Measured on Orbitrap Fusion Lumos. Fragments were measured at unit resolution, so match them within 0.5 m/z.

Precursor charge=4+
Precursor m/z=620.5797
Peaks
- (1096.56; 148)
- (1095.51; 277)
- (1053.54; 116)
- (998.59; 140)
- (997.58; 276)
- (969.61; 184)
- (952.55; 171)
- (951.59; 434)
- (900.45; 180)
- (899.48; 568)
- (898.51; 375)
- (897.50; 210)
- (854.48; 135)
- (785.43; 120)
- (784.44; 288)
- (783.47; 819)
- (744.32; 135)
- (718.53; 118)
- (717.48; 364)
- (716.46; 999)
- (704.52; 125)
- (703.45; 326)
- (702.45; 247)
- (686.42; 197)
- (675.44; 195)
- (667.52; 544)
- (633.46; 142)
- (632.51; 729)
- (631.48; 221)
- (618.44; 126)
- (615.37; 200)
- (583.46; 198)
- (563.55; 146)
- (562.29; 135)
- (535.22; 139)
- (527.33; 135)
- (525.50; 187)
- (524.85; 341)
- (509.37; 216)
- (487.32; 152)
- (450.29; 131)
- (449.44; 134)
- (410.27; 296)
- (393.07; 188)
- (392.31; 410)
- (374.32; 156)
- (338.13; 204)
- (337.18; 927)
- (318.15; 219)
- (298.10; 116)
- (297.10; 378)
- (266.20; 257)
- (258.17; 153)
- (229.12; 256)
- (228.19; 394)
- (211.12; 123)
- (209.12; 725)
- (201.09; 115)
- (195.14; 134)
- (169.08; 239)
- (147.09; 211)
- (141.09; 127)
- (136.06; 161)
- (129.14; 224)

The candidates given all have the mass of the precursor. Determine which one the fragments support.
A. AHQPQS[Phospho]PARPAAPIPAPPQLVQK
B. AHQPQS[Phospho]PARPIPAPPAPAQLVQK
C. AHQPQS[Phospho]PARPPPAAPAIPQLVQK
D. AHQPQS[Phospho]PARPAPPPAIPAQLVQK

AHQPQS[Phospho]PARPIPAPPAPAQLVQK, listed as B. b and y ion matches: 13 for A, 21 for B, 14 for C and 16 for D.

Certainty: 99%
Matched peaks:
mz,ion
147.09,y1
374.32,y3
487.32,y4
615.37,y5
686.42,y6
783.47,y7
392.31,y7²⁺
854.48,y8
951.59,y9
524.85,y10²⁺
209.12,b2
337.18,b3
169.08,b3²⁺
562.29,b5
449.44,b8²⁺
632.51,b11²⁺
716.46,b13²⁺
129.14,y1-H2O
258.17,y2-NH3
583.46,b11-H3PO4²⁺
667.52,b13-H3PO4²⁺
897.50,b8 or b17²⁺
1053.54,b9 or b20²⁺
784.44,y7 iso1
952.55,y9 iso1